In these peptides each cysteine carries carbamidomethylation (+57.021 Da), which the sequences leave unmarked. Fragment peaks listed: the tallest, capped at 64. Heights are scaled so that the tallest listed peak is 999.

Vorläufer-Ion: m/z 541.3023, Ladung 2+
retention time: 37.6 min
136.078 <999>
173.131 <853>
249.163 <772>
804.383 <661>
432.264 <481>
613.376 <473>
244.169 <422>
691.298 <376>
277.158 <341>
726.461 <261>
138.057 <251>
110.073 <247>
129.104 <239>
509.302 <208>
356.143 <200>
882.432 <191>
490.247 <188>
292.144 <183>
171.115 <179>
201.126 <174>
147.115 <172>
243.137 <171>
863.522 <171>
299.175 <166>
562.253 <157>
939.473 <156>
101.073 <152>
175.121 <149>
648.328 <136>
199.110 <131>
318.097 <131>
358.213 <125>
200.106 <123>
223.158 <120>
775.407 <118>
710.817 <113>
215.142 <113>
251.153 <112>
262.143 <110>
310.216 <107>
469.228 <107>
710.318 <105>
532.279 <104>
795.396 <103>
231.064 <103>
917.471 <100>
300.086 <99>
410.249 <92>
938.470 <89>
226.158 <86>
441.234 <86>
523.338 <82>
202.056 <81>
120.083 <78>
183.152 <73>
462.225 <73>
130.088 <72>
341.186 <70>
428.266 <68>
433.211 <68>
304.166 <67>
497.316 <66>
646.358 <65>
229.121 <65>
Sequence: AM(+15.99)HIAAINPK
Probability: 99%
Molecular formula: C47H80N14O13S; Monoisotopic mass: 1080.5750 Da; Share of listed intensity explained: 31%; Neutral mass: 1080.590 Da; Stretches of unproven order: A1-M2, A5-I7
Annotation: 110.07 H immonium, 129.10 y1-H2O, 130.09 y1-NH3, 147.12 y1, 226.16 y2-H2O, 244.17 y2, 292.14 b3-CH4SO, 299.18 AIN internal, 341.19 y3-NH3, 356.14 b3, 358.21 y3, 432.26 y8²⁺, 441.23 a4, 469.23 b4, 509.30 parent-CH4SO²⁺, 613.38 y6, 726.46 y7, 863.52 y8, 917.47 b9-H2O

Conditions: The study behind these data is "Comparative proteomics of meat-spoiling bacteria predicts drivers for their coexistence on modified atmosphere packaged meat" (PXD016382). The sample: material: bacterial cells; medium: meat simulation medium; time: exponential growth phase. Digestion was done with trypsin. Spectra were recorded on Q Exactive HF-X using HCD fragmentation.